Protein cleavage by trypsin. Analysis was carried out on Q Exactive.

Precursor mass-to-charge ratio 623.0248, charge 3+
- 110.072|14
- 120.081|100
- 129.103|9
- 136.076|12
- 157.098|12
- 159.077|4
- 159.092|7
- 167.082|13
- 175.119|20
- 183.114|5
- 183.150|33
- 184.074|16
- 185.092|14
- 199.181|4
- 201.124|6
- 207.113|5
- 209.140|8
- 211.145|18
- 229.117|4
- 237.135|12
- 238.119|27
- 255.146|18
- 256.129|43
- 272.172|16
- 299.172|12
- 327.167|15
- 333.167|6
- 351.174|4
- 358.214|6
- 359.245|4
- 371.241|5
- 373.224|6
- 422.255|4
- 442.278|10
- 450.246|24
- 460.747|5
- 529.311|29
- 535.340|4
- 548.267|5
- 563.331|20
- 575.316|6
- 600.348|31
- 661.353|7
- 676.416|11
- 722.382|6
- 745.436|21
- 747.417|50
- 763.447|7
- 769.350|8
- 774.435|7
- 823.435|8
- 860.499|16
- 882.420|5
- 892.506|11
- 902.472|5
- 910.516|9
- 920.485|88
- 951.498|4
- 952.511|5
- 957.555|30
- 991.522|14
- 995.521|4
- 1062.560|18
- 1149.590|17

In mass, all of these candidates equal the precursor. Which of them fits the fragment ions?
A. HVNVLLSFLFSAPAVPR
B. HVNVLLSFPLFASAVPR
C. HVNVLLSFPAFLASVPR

HVNVLLSFPLFASAVPR, listed as B.

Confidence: 0.99
Identified fragments:
F immonium	120.081
y7	747.417
int. PL-CO	183.150
y6	600.348
y9	957.555
y5	529.311
b4	450.246
b7-H2O	745.436
y1	175.119
b5	563.331
int. PL	211.145
y2-NH3	255.146
y8	860.499
y2	272.172
H immonium	110.072
b2	237.135
b6	676.416
b8-H2O	892.506
y4	442.278
b8	910.516
a2	209.140
b7	763.447
int. FPL	358.214
b7-H2O(2+)	373.224
b3-H2O	333.167
int. LS	201.124
int. LS-H2O	183.114
y3	371.241
b3	351.174
a5	535.340
int. AS	159.077
a4	422.255